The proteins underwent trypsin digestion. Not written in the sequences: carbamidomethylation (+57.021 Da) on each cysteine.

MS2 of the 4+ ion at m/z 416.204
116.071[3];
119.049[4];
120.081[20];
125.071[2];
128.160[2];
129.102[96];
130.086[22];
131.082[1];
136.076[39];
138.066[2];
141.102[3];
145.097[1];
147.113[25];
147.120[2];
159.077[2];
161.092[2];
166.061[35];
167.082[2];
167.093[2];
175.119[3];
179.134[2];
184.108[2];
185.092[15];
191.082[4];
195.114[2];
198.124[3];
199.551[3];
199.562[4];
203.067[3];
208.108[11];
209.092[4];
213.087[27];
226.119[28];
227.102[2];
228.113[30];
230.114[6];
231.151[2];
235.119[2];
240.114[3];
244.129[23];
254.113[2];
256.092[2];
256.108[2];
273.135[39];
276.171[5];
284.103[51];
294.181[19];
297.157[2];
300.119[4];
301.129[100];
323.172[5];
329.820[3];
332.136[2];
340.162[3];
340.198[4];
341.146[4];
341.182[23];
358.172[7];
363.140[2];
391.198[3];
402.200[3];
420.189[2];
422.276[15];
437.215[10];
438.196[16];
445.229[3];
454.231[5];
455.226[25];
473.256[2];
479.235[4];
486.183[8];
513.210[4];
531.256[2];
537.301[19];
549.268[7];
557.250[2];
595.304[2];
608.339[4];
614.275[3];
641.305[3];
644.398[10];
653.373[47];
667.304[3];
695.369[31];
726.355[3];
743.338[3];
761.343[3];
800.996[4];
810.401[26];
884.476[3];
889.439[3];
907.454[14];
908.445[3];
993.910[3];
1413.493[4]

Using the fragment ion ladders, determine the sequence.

The precursor at m/z 416.204, charge 4+, has a neutral mass of 1660.787 Da.

y-ion series, C-terminus onward, starting at 19.018 (water plus a proton):
y1 147.113: +128.095 = K
y2 294.181: +147.068 = F
y3 422.276: +128.095 = K
y4 537.301: +115.025 = D
y5 608.339: +71.038 = A
y6 695.369: +87.030 = S
y7 810.401: +115.032 = D
y8 907.454: +97.053 = P
Remaining mass between the last y ion and MH+: 754.34 = a gap that this step does not resolve

The b ions, taken from the N-terminus, build up from a proton (1.007):
b2 301.129: +300.122 = a gap that could be H + Y, or N + W
b4 513.210: +212.081 = a gap that could be D + P
b5 641.305: +128.095 = K

Across the two ladders, b 641.305 to the complement of y 907.454: 114.04 = N

From these steps alone: <gap 300.122><gap 212.081>KNPDSADKFK.

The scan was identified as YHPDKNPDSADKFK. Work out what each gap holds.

Gap 300.122 -> YH (300.122)
Gap 212.081 -> PD (212.080)
Peptide mass: 1660.785 Da (calculated).

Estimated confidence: 0.99
Assignments:
immonium F	120.081
y(1)-H2O	129.102
y(1)-NH3	130.086
immonium Y	136.076
y(1)	147.113
a(2)	273.135
y(2)-H2O	276.171
y(2)	294.181
internal PDS	300.119
b(2)	301.129
internal KNP	340.198
internal PDK	341.182
internal DKN	358.172
internal DKF	391.198
internal SADK	402.200
y(3)	422.276
y(8)-H2O^2	445.229
y(8)^2	454.231
internal PDKN	455.226
internal PDSAD	486.183
b(4)	513.210
y(4)	537.301
y(5)	608.339
internal PDSADK	614.275
b(5)	641.305
internal PDKNPD	667.304
y(6)	695.369
y(7)	810.401
y(8)-H2O	889.439
y(8)	907.454